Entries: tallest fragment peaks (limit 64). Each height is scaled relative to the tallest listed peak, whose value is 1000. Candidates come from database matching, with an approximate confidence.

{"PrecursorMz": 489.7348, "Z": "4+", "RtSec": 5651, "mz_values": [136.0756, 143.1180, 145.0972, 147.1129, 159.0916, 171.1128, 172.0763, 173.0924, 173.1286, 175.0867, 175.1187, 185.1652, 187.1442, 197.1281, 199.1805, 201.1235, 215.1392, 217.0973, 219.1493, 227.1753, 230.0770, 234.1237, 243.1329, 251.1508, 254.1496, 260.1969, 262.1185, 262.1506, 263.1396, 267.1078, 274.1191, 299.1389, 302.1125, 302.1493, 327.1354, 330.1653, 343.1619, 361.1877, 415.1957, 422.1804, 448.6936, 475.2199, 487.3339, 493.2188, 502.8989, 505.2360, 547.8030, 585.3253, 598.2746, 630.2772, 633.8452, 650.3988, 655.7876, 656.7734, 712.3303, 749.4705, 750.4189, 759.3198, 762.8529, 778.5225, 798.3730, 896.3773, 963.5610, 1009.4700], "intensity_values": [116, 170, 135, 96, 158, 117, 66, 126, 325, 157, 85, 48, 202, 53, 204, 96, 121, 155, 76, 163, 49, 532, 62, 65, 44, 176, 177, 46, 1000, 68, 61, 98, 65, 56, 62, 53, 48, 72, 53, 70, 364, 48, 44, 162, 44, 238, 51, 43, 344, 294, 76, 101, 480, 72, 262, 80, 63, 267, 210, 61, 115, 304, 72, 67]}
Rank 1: NFVATLDWLHEHAC(cam)SR, probability 99%
Modifications: carbamidomethylation on C14
Chemical formula: C86H126N26O25S
Theoretical neutral mass: 1954.9108 Da
Error: -0.4 ppm
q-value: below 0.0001
Protein: leucine--tRNA ligase (NEMVEDRAFT_v1g107058, A7S766)
Protein positions: 433-448
Organism: Nematostella vectensis
Neutral mass: 1954.910 Da
Order not shown by the fragments: N1-F2
Fragment assignments:
m/z 175.1187: y1 +R
m/z 262.1506: y2 +S
m/z 422.1804: y3 +C(cam)
m/z 493.2188: y4 +A
m/z 630.2772: y5 +H
m/z 759.3198: y6 +E
m/z 896.3773: y7 +H
m/z 448.6936: y7++
m/z 1009.4700: y8 +L
m/z 505.2360: y8++
m/z 598.2746: y9++ +W
m/z 655.7876: y10++ +D
m/z 712.3303: y11++ +L
m/z 475.2199: y11+++
m/z 762.8529: y12++ +T
m/z 798.3730: y13++ +A
m/z 262.1185: b2 +NF
m/z 361.1877: b3 +V
m/z 415.1957: b4-NH3
m/z 234.1237: a2
m/z 143.1180: internal-VA-CO
m/z 145.0972: internal-AT-CO
m/z 171.1128: internal-VA
m/z 173.0924: internal-AT
m/z 187.1442: internal-TL-CO
m/z 197.1281: internal-TL-H2O
m/z 215.1392: internal-TL
m/z 251.1508: internal-LH
m/z 267.1078: internal-HE
m/z 274.1191: internal-DW-CO
m/z 302.1125: internal-DW
m/z 330.1653: internal-TLD
m/z 159.0916: immonium W

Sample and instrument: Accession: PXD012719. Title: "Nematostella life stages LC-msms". The sample comes from Nematostella vectensis. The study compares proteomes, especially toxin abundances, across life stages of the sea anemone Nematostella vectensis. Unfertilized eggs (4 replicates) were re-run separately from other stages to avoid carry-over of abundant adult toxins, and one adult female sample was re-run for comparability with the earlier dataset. Proteins were digested with trypsin. Spectra were recorded on Q Exactive using HCD fragmentation.